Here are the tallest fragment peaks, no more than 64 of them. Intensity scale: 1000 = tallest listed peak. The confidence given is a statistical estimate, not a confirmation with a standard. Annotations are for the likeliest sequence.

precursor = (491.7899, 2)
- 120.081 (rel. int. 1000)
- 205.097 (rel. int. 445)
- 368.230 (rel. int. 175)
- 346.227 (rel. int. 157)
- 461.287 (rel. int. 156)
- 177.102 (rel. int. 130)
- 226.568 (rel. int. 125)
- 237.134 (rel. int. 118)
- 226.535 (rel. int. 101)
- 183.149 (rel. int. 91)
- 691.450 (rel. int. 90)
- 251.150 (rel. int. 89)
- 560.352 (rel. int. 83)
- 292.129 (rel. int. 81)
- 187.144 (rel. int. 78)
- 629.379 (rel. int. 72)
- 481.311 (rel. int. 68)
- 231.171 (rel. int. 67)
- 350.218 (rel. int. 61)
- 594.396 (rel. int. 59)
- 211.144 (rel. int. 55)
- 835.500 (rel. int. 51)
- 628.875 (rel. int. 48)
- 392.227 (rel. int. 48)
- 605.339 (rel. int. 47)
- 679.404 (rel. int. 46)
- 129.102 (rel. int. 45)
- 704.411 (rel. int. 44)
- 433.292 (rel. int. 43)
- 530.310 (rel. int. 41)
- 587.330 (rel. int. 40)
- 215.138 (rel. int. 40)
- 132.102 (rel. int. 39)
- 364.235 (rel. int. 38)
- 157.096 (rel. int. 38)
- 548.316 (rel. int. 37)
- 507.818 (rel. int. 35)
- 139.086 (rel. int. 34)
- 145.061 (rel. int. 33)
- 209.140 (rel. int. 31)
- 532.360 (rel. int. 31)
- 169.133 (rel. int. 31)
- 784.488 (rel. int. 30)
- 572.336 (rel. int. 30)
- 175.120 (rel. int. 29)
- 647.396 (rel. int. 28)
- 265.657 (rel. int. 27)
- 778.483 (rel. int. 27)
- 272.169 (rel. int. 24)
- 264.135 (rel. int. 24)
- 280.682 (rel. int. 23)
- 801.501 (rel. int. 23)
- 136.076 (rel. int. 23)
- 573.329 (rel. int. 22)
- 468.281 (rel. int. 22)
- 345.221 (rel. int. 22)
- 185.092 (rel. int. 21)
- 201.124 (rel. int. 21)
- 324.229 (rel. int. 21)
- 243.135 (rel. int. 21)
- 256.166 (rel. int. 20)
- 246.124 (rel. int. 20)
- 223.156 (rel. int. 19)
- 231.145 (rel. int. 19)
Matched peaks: 132.102: y1 +L, 231.171: y2 +V, 368.230: y3 +H, 481.311: y4 +L, 594.396: y5 +I, 691.450: y6 +P, 346.227: y6^2, 778.483: y7 +S, 835.500: y8 +G, 205.097: b2 +FG, 292.129: b3 +S, 350.218: y3-18, 177.102: a2, 264.135: a3, 145.061: internal GS, 157.096: internal SP-28, 183.149: internal PI-28, 185.092: internal SP, 209.140: internal HV-28, 211.144: internal PI, 223.156: internal LH-28, 237.134: internal HV, 251.150: internal LH, 324.229: internal PIL, 364.235: internal ILH, 461.287: internal PILH, 560.352: internal PILHV, 120.081: Imm-F
Rank 1: FGSPILHVL
Probability: 99%
Mods: none
Formula: C48H75N11O11
Precursor error: +0.5 ppm
Explained intensity: 70%
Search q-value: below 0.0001
From protein: Ion-translocating oxidoreductase complex subunit D (rnfD, H9U9Z5)
Position in protein: 242-250
Organism: Fervidobacterium pennivorans

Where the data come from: The specimen is from Fervidobacterium pennivorans DSM 9078. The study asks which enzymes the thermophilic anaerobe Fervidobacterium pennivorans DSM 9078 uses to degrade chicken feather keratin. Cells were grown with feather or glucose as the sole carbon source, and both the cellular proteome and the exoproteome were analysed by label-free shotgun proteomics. The sample: strain: DSM 9078; genome: CP003260. Proteolytic enzyme: trypsin. What were the spectra measured on? Orbitrap Exploris 480.